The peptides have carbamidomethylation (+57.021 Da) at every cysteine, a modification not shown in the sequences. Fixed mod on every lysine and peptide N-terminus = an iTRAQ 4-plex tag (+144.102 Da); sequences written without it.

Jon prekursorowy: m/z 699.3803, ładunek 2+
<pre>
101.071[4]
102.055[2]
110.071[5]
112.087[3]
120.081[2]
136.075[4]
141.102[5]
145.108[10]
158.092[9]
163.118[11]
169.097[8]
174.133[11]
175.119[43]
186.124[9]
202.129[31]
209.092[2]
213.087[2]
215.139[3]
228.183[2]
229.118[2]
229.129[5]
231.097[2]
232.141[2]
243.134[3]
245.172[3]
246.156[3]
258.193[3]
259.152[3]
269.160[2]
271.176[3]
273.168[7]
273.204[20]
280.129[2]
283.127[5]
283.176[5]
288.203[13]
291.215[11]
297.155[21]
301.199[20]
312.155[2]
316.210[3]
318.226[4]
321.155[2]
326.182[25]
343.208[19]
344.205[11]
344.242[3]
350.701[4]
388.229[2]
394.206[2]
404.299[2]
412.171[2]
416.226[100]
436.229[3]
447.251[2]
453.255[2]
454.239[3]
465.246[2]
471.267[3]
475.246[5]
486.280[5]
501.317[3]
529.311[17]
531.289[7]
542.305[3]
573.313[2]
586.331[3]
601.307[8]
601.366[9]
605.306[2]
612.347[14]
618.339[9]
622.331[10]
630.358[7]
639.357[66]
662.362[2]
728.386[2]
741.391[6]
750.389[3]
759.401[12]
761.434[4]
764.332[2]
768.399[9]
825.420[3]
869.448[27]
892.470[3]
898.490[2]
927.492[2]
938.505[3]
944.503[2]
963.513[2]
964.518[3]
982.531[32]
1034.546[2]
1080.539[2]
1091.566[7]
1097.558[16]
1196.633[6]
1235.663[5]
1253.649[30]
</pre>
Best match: GVDLTEPAQPAR, 0.99
Modified residues: only the fixed ones | Formula: C57[13C]3H100N17[15N]O20 | Theoretical neutral mass: 1396.7432 Da | Mass error: +2.0 ppm | Share of listed intensity explained: 70% | Bond coverage: 11 of 11 | Source protein: Ras-related protein Rab-5A (Rab5a, Q9CQD1) | Location: 198-209 | Protein's organism: Mus musculus | Precursor neutral mass: 1396.746 Da
Fragment ions: 175.119 [y_1] | 246.156 [y_2] | 343.208 [y_3] | 471.267 [y_4] | 542.305 [y_5] | 639.357 [y_6] | 768.399 [y_7] | 869.448 [y_8] | 982.531 [y_9] | 1097.558 [y_10] | 1196.633 [y_11] | 202.129 [b_1] | 301.199 [b_2] | 416.226 [b_3] | 529.311 [b_4] | 630.358 [b_5] | 759.401 [b_6] | 927.492 [b_8] | 158.092 [y_1-17] | 229.129 [y_2-17] | 326.182 [y_3-17] | 453.255 [y_4-18] | 454.239 [y_4-17] | 622.331 [y_6-17] | 750.389 [y_7-18] | 964.518 [y_9-18] | 1080.539 [y_10-17] | 612.347 [b_5-18] | 741.391 [b_6-18] | 174.133 [a_1] | 273.204 [a_2] | 388.229 [a_3] | 501.317 [a_4] | 141.102 [PA-28 internal] | 169.097 [PA internal] | 213.087 [TE-18 internal] | 215.139 [LT internal] | 229.118 [DL internal] | 231.097 [TE internal] | 297.155 [PAQ internal] | 394.206 [PAQP internal] | 465.246 [PAQPA internal] | 101.071 [immonium Q] | 102.055 [immonium E] | 112.087 [immonium R-17] | 145.108 [intact tag]

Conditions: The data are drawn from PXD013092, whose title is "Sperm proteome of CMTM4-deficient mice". Organism of origin: Mus musculus. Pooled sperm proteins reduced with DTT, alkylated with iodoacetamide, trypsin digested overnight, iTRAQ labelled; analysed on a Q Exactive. The digest was prepared with trypsin. MS instrument: Q Exactive.